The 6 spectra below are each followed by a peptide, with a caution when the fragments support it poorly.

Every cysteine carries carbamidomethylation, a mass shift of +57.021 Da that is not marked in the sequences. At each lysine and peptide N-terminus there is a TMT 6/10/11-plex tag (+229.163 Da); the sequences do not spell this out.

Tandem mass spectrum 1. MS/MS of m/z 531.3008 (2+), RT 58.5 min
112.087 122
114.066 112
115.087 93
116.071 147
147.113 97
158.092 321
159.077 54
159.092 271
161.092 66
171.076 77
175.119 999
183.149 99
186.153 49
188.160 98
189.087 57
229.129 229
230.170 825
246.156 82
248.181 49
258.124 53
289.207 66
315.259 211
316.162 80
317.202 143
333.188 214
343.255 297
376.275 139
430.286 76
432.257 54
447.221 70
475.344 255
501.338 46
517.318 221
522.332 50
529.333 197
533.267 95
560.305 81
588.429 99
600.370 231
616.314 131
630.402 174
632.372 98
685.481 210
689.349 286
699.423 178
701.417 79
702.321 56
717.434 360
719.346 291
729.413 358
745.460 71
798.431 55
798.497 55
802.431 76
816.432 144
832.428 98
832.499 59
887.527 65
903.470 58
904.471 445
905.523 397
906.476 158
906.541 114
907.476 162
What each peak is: y_1 (175.119) | y_2 (246.156) | y_3 (333.188) | y_5 (533.267) | y_6 (719.346) | b_1 (343.255) | b_2 (529.333) | b_3 (600.370) | b_4 (729.413) | y_1-NH3 (158.092) | y_2-NH3 (229.129) | y_3-NH3 (316.162) | y_6-NH3 (702.321) | b_5-H2O (798.431) | a_1 (315.259) | a_2 (501.338) | a_4 (701.417) | immonium R-NH3 (112.087) | immonium W (159.092) | intact tag (230.170)
Call: LWAESAR
Assignment confidence: fairly confident, 85%
Modifications: only the fixed ones | Precursor mass error: +0.2 ppm | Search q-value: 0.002 | Species: Homo sapiens

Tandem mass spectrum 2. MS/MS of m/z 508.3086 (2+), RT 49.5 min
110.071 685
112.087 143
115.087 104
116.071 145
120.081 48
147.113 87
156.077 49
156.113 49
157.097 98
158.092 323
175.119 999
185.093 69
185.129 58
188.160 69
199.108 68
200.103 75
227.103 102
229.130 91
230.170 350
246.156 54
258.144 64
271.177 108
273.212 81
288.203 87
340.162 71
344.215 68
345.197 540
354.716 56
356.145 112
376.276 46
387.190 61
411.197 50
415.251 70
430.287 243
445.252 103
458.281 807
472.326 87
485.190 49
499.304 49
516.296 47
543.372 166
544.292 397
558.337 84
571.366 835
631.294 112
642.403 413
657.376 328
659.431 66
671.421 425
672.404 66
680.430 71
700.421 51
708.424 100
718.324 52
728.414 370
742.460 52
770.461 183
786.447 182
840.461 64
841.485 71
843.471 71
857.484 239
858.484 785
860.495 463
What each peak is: y_1 (175.119) | y_2 (246.156) | y_4 (445.252) | y_5 (558.337) | y_6 (671.421) | b_1 (345.197) | b_2 (458.281) | b_3 (571.366) | b_4 (642.403) | b_5 (770.461) | y_1-NH3 (158.092) | y_2-NH3 (229.130) | a_2 (430.287) | a_3 (543.372) | precursor-H2O 2+ (499.304) | internal-IA (185.129) | internal-AQ (200.103) | immonium R-NH3 (112.087) | intact tag (230.170)
Call: DLIAQAR
Assignment confidence: tentative, 40%
Also possible: DLLAQAR, tentative, 40%
Leucine and isoleucine cannot be told apart here.

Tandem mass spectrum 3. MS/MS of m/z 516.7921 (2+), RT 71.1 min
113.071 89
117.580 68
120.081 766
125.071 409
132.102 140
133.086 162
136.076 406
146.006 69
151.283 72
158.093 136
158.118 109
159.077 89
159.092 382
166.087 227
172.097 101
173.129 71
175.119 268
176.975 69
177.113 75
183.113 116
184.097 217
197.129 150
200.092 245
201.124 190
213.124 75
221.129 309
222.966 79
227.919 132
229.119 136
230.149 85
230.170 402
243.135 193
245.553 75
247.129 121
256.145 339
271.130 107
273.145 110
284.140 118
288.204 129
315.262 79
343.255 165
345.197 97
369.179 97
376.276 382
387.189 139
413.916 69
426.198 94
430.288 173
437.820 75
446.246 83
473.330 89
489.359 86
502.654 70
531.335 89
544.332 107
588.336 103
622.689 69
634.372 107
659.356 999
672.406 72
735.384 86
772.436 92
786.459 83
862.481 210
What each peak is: y_1 (132.102) | b_1 (343.255) | b_2 (430.288) | b_3 (544.332) | b_4 (659.356) | b_5 (772.436) | y_2-H2O (243.135) | a_1 (315.262) | intact tag (230.170)
Call: ISNDLEL
Assignment confidence: leaning, 70%

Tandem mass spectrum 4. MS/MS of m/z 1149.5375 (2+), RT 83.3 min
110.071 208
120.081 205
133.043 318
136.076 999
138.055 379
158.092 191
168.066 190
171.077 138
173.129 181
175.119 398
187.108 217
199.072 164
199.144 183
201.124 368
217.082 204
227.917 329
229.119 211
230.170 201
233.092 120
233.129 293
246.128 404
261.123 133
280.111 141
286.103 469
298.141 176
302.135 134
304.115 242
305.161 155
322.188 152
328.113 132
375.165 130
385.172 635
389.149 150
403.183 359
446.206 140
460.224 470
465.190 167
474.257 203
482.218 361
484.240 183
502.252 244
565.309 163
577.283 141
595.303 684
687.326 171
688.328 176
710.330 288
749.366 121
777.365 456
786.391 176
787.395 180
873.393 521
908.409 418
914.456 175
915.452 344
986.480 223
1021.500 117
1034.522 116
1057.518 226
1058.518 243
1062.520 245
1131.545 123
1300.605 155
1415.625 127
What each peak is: no assignments
Call: unidentified

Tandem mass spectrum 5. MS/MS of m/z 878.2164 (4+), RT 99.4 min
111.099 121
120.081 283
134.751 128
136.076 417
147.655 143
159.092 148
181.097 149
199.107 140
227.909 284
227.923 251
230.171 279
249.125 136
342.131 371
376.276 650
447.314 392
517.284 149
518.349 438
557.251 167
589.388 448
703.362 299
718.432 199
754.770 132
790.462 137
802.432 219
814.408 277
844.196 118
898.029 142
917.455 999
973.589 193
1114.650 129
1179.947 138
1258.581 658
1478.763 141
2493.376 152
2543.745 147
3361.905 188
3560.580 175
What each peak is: y_1 (376.276) | y_2 (447.314) | y_3 (518.349) | y_4 (589.388) | y_5 (718.432) | y_8 (973.589) | b_3 (517.284) | b_4 (703.362) | b_5 (802.432) | b_6 (917.455) | b_9 (1258.581) | internal-PT-H2O (181.097) | internal-PT (199.107) | internal-DPE (342.131) | immonium W (159.092) | intact tag (230.171)
Call: GTEWVDPEDPTVIAENELLGAAAAIEAAAK
Assignment confidence: fairly confident, 90%
Modifications: only the fixed ones | Precursor mass error: +0.6 ppm | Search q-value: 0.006 | Species: Homo sapiens

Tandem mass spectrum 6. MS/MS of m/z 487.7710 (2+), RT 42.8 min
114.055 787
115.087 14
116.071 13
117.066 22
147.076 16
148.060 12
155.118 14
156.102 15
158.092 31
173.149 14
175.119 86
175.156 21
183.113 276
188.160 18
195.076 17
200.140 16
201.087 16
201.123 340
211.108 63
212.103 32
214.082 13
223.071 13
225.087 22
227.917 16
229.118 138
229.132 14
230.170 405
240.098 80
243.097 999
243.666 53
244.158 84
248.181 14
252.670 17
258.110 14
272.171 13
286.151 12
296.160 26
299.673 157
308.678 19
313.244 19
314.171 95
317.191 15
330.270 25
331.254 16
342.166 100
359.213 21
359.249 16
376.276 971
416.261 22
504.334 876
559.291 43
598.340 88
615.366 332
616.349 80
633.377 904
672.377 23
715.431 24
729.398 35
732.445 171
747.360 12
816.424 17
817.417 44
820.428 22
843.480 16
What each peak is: no assignments
Call: unknown

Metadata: The analysed material came from Homo sapiens. The study asks how N-glycosylation and ER quality control factors limit plasma membrane trafficking of PMP22 and its Charcot-Marie-Tooth disease variants. Myc-tagged wild type, glycosylation-deficient N41Q and unstable L16P PMP22 were expressed in HEK293 cells and co-immunoprecipitated with anti-myc beads; interacting proteins were quantified by TMT 6-plex against mock (untagged) controls. Recorded for this sample: strain: HEK293; material: cell lysate; treatment: anti-myc co-immunoprecipitation (PMP22 bait); extract: anti-myc immunoprecipitate; method: TMT 6-plex, MudPIT LC-MS/MS. The digesting enzyme was trypsin. Ions fragmented via HCD.